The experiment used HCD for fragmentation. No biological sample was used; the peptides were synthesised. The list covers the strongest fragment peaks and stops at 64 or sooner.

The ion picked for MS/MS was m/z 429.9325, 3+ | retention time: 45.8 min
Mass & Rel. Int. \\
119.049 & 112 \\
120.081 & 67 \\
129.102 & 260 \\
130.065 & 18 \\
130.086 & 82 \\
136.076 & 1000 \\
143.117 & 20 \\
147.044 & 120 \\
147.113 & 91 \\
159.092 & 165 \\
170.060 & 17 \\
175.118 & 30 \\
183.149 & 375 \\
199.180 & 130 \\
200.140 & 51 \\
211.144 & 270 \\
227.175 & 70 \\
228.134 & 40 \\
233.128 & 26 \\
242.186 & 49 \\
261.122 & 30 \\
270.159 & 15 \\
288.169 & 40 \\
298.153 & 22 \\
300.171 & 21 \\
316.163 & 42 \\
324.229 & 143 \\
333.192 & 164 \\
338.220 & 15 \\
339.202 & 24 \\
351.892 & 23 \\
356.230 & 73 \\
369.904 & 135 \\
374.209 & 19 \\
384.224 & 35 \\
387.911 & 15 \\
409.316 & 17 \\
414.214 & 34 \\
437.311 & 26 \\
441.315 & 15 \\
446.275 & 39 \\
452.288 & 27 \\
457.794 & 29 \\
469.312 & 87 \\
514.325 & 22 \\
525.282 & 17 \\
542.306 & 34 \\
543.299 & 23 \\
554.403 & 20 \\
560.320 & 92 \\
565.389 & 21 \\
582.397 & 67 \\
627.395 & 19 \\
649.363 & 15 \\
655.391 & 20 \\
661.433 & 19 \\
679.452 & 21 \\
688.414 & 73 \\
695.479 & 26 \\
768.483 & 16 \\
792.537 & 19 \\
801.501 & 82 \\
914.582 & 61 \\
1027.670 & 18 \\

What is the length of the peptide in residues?
A total of 10 residues.

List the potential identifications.
YPLLLKNIWK (near certain, 99%)

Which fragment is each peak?
* 147.113 = y1
* 333.192 = y2
* 446.275 = y3
* 560.320 = y4
* 688.414 = y5
* 801.501 = y6
* 914.582 = y7
* 457.794 = y7²⁺
* 1027.670 = y8
* 261.122 = b2
* 374.209 = b3
* 129.102 = y1-H2O
* 130.086 = y1-NH3
* 316.163 = y2-NH3
* 542.306 = y4-H2O
* 543.299 = y4-NH3
* 356.230 = b6-NH3²⁺
* 233.128 = a2
* 183.149 = internal PL-CO
* 199.180 = internal LL-CO
* 200.140 = internal NI-CO
* 211.144 = internal PL
* 227.175 = internal LL
* 228.134 = internal NI
* 242.186 = internal LK
* 300.171 = internal IW
* 324.229 = internal PLL
* 414.214 = internal NIW
* 437.311 = internal PLLL
* 469.312 = internal LLKN
* 679.452 = internal PLLLKN
* 136.076 = immonium Y
* 159.092 = immonium W

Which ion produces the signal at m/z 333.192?
The peak at m/z 333.192 is y2: the last 2 residues (WK), charge 1+.

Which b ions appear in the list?
b2 and b3.